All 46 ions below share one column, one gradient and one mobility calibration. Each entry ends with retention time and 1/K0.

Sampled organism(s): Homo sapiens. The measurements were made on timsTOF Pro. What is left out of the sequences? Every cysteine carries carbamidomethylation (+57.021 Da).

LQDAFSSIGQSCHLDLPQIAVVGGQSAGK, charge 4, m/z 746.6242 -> 1/K0 1.020, RT 81.5 min
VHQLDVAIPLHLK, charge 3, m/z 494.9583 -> 1/K0 0.830, RT 57.2 min
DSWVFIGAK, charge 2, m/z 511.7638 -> 1/K0 0.834, RT 64.8 min
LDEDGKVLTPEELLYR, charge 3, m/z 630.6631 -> 1/K0 0.857, RT 68.5 min
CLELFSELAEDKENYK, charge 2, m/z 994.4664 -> 1/K0 1.209, RT 68.5 min
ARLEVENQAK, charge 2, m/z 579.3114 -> 1/K0 0.903, RT 16.9 min
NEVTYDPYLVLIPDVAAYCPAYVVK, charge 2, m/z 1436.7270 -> 1/K0 1.159, RT 104.4 min
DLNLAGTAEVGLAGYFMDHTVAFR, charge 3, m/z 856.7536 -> 1/K0 1.111, RT 102.9 min
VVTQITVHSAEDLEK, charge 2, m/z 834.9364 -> 1/K0 1.124, RT 43.9 min
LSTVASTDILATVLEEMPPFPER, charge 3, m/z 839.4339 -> 1/K0 1.043, RT 108.8 min
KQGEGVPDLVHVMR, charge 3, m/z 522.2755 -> 1/K0 0.850, RT 45.5 min
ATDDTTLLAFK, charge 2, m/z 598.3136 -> 1/K0 0.923, RT 57.9 min
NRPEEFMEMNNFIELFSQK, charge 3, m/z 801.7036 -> 1/K0 0.922, RT 95.4 min
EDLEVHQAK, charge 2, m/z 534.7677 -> 1/K0 0.876, RT 16.8 min
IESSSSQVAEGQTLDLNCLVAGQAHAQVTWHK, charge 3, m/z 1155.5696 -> 1/K0 1.189, RT 67.2 min
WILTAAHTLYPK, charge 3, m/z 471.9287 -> 1/K0 0.838, RT 58.8 min
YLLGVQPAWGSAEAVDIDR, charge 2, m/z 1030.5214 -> 1/K0 1.183, RT 81.3 min
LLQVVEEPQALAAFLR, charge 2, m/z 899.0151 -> 1/K0 1.124, RT 98.2 min
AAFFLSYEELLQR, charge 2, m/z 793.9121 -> 1/K0 1.079, RT 91.7 min
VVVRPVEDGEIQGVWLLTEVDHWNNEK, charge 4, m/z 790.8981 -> 1/K0 0.975, RT 89.0 min
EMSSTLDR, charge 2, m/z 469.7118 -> 1/K0 0.812, RT 21.4 min
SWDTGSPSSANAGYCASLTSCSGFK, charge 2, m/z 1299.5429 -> 1/K0 1.326, RT 59.5 min
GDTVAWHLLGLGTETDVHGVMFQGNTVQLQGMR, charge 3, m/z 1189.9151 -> 1/K0 1.221, RT 89.0 min
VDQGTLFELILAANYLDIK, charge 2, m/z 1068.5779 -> 1/K0 1.252, RT 110.8 min
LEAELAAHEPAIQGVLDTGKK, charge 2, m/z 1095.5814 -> 1/K0 1.304, RT 56.8 min
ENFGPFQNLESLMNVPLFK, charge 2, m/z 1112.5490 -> 1/K0 1.260, RT 109.0 min
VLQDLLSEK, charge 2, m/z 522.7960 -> 1/K0 0.877, RT 51.4 min
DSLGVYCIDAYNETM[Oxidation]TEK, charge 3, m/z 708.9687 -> 1/K0 0.882, RT 66.0 min
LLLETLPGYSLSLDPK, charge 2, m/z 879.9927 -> 1/K0 1.151, RT 89.8 min
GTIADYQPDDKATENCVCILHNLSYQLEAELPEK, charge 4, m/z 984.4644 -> 1/K0 1.155, RT 88.0 min
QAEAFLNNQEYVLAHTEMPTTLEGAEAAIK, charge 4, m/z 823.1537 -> 1/K0 1.064, RT 84.6 min
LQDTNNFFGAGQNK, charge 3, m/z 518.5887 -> 1/K0 0.894, RT 30.5 min
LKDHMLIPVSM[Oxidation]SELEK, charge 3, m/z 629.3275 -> 1/K0 0.867, RT 49.0 min
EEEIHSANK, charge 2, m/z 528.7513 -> 1/K0 0.884, RT 31.0 min
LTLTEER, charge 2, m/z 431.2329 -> 1/K0 0.795, RT 28.6 min
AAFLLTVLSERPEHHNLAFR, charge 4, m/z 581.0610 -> 1/K0 0.892, RT 68.9 min
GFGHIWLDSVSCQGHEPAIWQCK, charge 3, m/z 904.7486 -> 1/K0 1.022, RT 69.6 min
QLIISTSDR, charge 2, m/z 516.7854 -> 1/K0 0.882, RT 36.6 min
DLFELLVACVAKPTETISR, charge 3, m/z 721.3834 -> 1/K0 0.899, RT 103.2 min
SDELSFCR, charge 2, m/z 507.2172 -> 1/K0 0.832, RT 37.3 min
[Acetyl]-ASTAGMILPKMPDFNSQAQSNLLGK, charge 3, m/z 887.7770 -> 1/K0 0.971, RT 96.7 min
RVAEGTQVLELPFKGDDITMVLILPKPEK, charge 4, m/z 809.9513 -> 1/K0 1.064, RT 90.5 min
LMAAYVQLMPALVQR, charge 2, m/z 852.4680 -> 1/K0 1.113, RT 87.3 min
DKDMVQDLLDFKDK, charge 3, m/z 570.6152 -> 1/K0 0.862, RT 68.0 min
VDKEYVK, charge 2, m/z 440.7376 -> 1/K0 0.812, RT 2.6 min
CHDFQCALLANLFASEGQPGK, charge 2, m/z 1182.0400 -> 1/K0 1.268, RT 83.1 min